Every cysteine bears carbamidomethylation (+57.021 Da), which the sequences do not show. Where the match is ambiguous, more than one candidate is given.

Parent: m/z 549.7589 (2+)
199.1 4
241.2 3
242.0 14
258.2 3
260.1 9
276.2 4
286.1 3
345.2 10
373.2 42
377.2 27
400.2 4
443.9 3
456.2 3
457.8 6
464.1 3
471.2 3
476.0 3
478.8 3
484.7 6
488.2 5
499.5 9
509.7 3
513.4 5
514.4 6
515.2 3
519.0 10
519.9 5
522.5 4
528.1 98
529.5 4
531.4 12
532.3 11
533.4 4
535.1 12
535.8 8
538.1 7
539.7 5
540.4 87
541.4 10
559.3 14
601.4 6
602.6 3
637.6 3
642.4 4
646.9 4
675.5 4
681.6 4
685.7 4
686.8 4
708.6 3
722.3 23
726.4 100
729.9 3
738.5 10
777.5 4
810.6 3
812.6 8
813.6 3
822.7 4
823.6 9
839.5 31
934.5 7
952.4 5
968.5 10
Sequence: [Carbamyl]-SELWYTEK
Match confidence: 0.90
Runners-up: -
Mods: carbamylation on the N-terminus; Chemical formula: C50H71N11O17; Precursor error: +0.3 ppm; Intensity explained: 55%; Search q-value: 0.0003; Species: Bacillus subtilis; Precursor neutral mass: 1097.503 Da
Assigned peaks: 726.4: y5; 540.4: y4; 373.2: b3; 839.5: y6; 377.2: y3; 722.3: b5; 242.0: b2-18; 559.3: b4; 968.5: y7; 541.4: y4 M+1; 345.2: a3; 260.1: b2; 823.6: b6; 484.7: y7^2+; 952.4: b7; 276.2: y2; 258.2: y2-18

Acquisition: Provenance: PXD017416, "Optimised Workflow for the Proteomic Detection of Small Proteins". The biological material was derived from Bacillus subtilis subsp. subtilis str. 168. Protein digestion was performed with trypsin. These are CID spectra. Fragment m/z values are accurate only to about 0.5.